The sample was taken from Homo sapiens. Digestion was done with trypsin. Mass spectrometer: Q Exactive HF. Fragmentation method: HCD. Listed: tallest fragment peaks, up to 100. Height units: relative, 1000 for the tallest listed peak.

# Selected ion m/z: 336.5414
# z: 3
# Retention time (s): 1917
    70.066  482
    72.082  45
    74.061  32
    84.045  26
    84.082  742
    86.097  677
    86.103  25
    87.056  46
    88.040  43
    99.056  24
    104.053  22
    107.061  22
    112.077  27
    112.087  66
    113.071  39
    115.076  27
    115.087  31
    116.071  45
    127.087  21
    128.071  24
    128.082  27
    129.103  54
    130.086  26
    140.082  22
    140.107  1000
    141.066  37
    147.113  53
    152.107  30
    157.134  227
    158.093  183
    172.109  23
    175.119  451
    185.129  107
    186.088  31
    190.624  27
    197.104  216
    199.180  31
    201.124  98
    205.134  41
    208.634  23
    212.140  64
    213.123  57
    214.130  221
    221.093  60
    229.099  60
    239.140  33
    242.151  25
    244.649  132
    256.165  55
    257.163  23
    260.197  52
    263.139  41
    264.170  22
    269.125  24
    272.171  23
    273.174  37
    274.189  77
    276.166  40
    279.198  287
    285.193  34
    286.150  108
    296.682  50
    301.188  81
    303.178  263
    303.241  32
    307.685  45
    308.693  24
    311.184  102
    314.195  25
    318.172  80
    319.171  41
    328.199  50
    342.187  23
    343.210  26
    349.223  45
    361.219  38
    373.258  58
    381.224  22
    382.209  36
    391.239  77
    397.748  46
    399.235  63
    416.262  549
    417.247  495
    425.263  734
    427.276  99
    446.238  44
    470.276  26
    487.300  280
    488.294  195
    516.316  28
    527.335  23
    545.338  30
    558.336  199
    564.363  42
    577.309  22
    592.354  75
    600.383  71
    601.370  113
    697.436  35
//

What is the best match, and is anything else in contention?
{"GRPPK[Propionyl]LQR": "highly likely, 90%"}

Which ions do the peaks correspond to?
86.097 is immonium L/I, 416.262 is y3, 70.066 is immonium P, 175.119 is y1, 303.178 is y2, 214.130 is b2, 197.104 is b2-NH3, 158.093 is y1-NH3, 286.150 is y2-NH3, 311.184 is b3, 592.354 is b5, 600.383 is y4, 112.087 is immonium R-NH3, 399.235 is y3-NH3, 296.682 is b5++, 397.748 is y6++, 349.223 is y5++, 564.363 is a5, 697.436 is y5, 84.045 is immonium Q-NH3, 99.056 is b2-NH3++, 208.634 is y3++

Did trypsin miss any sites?
No missed cleavages.

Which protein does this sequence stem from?
N-acylneuraminate cytidylyltransferase (CMAS, Q8NFW8), residues 22 to 29.

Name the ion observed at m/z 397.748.
The ion y6++ gives the peak at m/z 397.748; it corresponds to the last 6 residues (PPKLQR), charge 2+.